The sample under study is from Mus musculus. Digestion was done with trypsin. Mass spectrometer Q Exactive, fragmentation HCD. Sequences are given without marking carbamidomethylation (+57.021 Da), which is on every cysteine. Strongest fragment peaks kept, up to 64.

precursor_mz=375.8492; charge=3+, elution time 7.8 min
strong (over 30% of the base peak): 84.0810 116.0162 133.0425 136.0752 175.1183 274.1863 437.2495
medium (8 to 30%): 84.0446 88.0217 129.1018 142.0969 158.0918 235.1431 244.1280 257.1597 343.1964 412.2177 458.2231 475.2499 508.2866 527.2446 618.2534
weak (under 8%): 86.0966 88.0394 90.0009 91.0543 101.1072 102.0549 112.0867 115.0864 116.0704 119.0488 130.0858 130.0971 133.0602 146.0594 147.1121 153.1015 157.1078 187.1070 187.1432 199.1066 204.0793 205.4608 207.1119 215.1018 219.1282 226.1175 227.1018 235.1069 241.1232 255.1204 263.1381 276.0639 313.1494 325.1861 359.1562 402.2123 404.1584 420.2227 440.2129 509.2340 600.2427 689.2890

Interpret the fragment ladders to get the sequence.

The precursor at m/z 375.8492 with charge 3+ has a neutral mass of 1124.526 Da.

With water plus a proton (19.018) as the starting point, the y ladder from the C-terminus reads:
y1 175.1183: +156.1005 = R
y2 274.1863: +99.0680 = V
y3 437.2495: +163.0632 = Y
y4 508.2866: +71.0371 = A
Between the last y ion and the whole peptide (MH+): 617.25 = a gap that this step does not resolve

b series from the N-terminal end, starting value H+ (1.007):
b2 244.1280: +243.1207 = a gap that fits D + K, or G + W, or R + S (order open)
b3 343.1964: +99.0684 = V
b4 458.2231: +115.0267 = D
b5 618.2534: +160.0303 = C(+57.02)
b6 689.2890: +71.0356 = A
From the last b ion to the whole peptide (MH+ - H2O): 418.23 = a gap that this step does not resolve

Partial sequence: [243.1207]VDCAYVR.

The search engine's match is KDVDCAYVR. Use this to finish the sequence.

KD accounts for the 243.1207 gap (calc. 243.122).
The whole peptide comes to 1124.528 Da, against 1124.526 measured.

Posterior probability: 99%
Fragment annotation:
84.0810 → immonium K-NH3
88.0394 → immonium D
101.1072 → a1
112.0867 → immonium R-NH3
133.0425 → immonium C(cam)
136.0752 → immonium Y
157.1078 → y1-H2O
158.0918 → y1-NH3
175.1183 → y1
187.1070 → internal DV-CO
207.1119 → internal AY-CO
215.1018 → internal DV
219.1282 → y3^2
226.1175 → b2-H2O
227.1018 → b2-NH3
235.1069 → internal AY
235.1431 → internal YV-CO
244.1280 → b2
257.1597 → y2-NH3
263.1381 → internal YV
274.1863 → y2
276.0639 → internal DC
325.1861 → b3-H2O
343.1964 → b3
420.2227 → y3-NH3
437.2495 → y3
440.2129 → b4-H2O
458.2231 → b4
508.2866 → y4
600.2427 → b5-H2O
618.2534 → b5
689.2890 → b6